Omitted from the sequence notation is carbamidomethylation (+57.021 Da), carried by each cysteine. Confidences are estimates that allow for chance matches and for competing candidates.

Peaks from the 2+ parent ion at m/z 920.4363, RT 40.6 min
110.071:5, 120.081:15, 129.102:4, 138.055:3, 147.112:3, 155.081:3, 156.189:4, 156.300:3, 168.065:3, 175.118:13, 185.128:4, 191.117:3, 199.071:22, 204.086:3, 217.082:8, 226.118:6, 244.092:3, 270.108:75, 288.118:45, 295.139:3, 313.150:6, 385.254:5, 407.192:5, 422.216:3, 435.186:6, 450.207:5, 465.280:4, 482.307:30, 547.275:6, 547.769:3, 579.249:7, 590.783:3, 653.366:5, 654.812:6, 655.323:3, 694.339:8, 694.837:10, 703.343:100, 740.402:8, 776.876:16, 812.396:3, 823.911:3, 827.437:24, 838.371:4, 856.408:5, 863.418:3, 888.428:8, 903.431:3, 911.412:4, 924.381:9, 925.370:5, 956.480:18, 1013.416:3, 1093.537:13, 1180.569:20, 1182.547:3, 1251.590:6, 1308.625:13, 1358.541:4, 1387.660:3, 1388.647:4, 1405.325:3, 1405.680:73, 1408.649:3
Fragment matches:
175.12 → y1
385.25 → y3
482.31 → y4
653.37 → y6
740.40 → y7
827.44 → y8
956.48 → y9
1093.54 → y10
547.28 → y10²⁺
1180.57 → y11
590.78 → y11²⁺
1308.63 → y13
654.81 → y13²⁺
1405.68 → y14
703.34 → y14²⁺
776.88 → y15²⁺
812.40 → y16²⁺
217.08 → b2
288.12 → b3
435.19 → b4
465.28 → y4-NH3
1387.66 → y14-H2O
1388.65 → y14-NH3
694.34 → y14-H2O²⁺
199.07 → b2-H2O
270.11 → b3-H2O
407.19 → a4
155.08 → internal PG
226.12 → internal PGA
313.15 → internal PGAS
450.21 → internal PGASH
579.25 → internal PGASHE
110.07 → imm H
120.08 → imm F
694.84 → y14-H2O²⁺ iso1
Rank 1: DTAFPGASHESSGNPPLR 99%
Formula: C78H118N24O28 | Monoisotopic mass: 1838.8547 Da | Precursor mass error: +1.8 ppm | Cleavages seen: 13 of 17 | Protein: Rho-related BTB domain-containing protein 3 (RHOBTB3, O94955) | Protein positions: 311-328 | Observed mass: 1838.858 Da | Stretches of unproven order: D1-T2, G6-A7, G13-N14, P16-L17

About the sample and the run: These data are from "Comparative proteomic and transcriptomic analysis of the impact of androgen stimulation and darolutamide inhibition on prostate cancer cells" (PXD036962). The sample was prepared from Homo sapiens. Protease: trypsin. Fragmentation: HCD; instrument: Q Exactive Plus.